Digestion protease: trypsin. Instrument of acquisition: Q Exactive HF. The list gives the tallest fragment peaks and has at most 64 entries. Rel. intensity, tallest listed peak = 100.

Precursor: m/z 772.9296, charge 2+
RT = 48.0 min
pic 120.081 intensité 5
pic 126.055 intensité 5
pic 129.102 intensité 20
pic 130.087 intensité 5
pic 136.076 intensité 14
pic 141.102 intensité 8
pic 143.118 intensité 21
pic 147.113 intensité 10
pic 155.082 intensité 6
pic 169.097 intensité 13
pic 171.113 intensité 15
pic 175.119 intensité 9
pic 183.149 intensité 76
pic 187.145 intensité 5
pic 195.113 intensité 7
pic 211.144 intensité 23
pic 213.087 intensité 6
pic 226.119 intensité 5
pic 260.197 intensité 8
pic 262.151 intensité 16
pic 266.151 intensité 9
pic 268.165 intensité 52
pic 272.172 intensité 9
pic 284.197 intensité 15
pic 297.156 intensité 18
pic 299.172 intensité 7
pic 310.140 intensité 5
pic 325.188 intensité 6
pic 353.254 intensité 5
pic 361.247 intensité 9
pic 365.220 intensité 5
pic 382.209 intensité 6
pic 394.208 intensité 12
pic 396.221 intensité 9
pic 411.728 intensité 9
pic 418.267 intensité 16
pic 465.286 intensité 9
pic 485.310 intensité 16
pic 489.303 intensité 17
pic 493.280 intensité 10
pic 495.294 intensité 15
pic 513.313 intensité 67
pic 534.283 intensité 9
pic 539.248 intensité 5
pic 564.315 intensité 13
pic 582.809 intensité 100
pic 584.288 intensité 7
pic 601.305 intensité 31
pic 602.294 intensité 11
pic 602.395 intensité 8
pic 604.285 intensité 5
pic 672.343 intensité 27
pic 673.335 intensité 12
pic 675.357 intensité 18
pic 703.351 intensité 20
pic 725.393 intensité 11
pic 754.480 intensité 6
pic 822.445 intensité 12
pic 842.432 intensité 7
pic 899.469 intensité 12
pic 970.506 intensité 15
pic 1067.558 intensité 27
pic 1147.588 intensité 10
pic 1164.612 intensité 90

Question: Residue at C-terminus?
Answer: R, arginine.

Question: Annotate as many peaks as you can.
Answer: 141.10 = internal PA-CO, 143.12 = a2+, 169.10 = internal PA, 171.11 = b2+, 175.12 = y1+, 183.15 = internal IP-CO, 195.11 = internal PP, 211.14 = internal IP, 226.12 = internal PQ, 262.15 = y2+, 266.15 = internal PPA, 268.17 = b3+, 297.16 = internal PAQ, 299.17 = internal AQV, 394.21 = internal PPAQ, 396.22 = internal PAQV, 493.28 = internal PPAQV, 534.28 = y10++, 564.32 = internal PPAQVA, 582.81 = y11++, 601.31 = y5+, 672.34 = y6+, 899.47 = y8+, 970.51 = y9+, 1067.56 = y10+, 1147.59 = y11-NH3+, 1164.61 = y11+

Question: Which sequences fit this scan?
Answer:
1. GIPIPPAQVAPQNSR | 99%